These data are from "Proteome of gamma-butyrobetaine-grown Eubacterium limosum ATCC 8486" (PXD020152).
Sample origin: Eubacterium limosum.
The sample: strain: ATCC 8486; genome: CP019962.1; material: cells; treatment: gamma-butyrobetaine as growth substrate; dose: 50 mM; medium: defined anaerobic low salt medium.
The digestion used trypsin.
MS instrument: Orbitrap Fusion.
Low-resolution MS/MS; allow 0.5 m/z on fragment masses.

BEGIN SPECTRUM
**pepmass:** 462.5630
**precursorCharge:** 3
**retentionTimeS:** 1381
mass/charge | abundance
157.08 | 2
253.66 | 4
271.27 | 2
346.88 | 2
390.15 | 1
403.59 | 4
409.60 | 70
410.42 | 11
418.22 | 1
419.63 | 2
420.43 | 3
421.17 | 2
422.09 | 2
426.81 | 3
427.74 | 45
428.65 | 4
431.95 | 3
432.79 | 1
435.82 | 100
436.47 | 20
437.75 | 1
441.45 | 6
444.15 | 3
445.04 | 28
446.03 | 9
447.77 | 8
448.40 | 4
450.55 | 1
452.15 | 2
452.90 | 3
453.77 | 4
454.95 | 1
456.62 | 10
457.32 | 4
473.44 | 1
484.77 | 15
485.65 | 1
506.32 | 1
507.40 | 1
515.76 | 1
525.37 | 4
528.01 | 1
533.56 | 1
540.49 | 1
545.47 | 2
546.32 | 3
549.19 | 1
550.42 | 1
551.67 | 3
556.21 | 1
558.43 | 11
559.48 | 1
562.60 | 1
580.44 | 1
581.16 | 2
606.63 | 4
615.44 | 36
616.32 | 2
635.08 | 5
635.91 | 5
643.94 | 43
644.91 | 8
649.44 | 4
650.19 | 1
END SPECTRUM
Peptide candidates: {"VGNFYIADGHHR": "99%"}
Modifications: none; Elemental formula: C62H88N20O17; Theoretical neutral mass: 1384.6636 Da; Cleavages seen: 5 of 11; Observed mass: 1384.667 Da
Peaks accounted for:
  484.77 y8^2
  558.43 y9^2
  615.44 y10^2
  643.94 y11^2
  271.27 b3
  581.16 b5
  456.62 p-H2O^3